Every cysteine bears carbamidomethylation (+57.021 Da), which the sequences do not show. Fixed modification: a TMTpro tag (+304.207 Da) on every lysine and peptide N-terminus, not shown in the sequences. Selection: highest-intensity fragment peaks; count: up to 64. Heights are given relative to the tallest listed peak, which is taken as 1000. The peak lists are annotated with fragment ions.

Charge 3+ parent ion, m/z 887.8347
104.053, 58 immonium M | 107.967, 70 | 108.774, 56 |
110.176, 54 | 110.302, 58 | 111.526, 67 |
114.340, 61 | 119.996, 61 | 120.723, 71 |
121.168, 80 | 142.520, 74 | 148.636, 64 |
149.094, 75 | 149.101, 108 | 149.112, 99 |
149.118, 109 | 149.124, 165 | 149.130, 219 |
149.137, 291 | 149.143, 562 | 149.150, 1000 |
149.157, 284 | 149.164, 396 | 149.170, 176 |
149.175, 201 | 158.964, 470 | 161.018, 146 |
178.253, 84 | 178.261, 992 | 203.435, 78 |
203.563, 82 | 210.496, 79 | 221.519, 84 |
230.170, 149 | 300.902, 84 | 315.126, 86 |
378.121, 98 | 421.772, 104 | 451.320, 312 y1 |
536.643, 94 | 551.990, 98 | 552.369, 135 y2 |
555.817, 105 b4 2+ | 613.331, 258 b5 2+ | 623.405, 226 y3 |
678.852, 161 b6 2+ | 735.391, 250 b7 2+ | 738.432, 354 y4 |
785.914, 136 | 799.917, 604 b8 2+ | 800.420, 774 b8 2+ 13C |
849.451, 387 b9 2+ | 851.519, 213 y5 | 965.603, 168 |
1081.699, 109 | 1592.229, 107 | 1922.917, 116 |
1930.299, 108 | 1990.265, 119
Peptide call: DKEEDMLEVLLDATK [secure]
Modified residues: only the fixed ones
Monoisotopic mass: 2660.4764 Da
Explained intensity: 32%
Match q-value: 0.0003
Protein: Tenascin-R (Tnr, Q8BYI9)
Observed mass: 2660.482 Da
Stretches of unproven order: D1-E4

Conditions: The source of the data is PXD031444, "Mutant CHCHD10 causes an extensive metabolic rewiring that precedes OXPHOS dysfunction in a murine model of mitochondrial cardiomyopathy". The sample under study is from Mus musculus. Recorded for this sample: material: heart. Digestion enzyme: trypsin. Which instrument and fragmentation? Orbitrap Fusion Lumos and HCD.